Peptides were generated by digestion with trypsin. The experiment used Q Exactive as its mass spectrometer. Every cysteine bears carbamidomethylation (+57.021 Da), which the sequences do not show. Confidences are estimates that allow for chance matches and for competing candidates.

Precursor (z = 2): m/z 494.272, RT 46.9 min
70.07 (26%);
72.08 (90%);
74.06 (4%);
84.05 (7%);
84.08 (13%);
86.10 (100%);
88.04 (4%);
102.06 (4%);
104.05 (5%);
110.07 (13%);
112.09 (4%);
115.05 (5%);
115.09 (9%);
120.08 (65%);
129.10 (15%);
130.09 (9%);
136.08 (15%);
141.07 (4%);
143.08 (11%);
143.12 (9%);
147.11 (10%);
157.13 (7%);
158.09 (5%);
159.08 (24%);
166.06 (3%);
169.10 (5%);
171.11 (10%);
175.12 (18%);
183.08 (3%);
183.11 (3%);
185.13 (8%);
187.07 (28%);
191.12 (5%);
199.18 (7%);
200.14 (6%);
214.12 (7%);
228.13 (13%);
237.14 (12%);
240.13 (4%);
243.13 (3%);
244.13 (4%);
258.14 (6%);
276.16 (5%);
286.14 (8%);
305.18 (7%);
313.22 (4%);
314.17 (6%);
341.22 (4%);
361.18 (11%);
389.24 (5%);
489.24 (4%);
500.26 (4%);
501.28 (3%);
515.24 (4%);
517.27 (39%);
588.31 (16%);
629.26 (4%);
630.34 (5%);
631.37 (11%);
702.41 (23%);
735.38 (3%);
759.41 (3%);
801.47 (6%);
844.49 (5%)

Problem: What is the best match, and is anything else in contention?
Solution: DAVALEIEK (99%)

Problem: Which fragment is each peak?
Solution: V immonium (72.08); E-H2O immonium (84.05); K-NH3 immonium (84.08); L/I immonium (86.10); a1 (88.04); E immonium (102.06); y1-H2O (129.10); y1-NH3 (130.09); int(AV-CO) (143.12); y1 (147.11); int(AL-CO) (157.13); a2 (159.08); int(AV) (171.11); int(AL) (185.13); b2 (187.07); int(LE) (243.13); a3 (258.14); y2 (276.16); b3 (286.14); int(ALE) (314.17); y3 (389.24); y5 (631.37); y6 (702.41); y7 (801.47)

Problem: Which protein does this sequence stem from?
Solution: Parvulin-like PPIase (Pden_2598, A1B591), residues 88 to 96.